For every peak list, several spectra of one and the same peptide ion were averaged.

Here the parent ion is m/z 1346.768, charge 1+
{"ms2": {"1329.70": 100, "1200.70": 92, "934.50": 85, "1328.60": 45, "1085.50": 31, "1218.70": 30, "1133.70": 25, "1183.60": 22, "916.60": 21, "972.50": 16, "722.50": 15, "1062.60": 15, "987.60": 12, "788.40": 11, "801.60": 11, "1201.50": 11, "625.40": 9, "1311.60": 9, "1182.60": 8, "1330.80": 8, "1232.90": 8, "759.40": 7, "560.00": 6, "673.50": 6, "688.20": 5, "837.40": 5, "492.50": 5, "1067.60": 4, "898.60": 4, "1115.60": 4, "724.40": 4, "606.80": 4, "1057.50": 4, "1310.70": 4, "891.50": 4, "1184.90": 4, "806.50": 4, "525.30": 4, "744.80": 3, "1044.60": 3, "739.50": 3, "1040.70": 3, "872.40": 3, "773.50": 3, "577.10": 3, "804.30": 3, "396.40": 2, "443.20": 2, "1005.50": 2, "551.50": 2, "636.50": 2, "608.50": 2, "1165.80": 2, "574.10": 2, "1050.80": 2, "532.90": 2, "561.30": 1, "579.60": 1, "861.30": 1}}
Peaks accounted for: y(5) 625.40, y(8) 934.50, y(9) 1062.60, y(10) 1133.70, b(7) 722.50, b(9) 972.50, b(10) 1085.50, b(11) 1200.70, y(8)-H2O 916.60, b(11)-H2O 1182.60, precursor-H2O 1328.60, precursor-NH3 1329.70, b(11) M+1 1201.50
First choice: NVAKPLVSYIDK
Conf.: 99%
Modified residues: none; Theoretical neutral mass: 1345.7606 Da; Bonds covered: 7 of 11; Protein match: Glucose-1-phosphatase (agp, P19926); Stretches of unproven order: N1-V2, P5-V7, S8-Y9

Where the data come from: The sample originates from Escherichia coli. Fragmentation used: CID. Fragment tolerance: 0.5 m/z.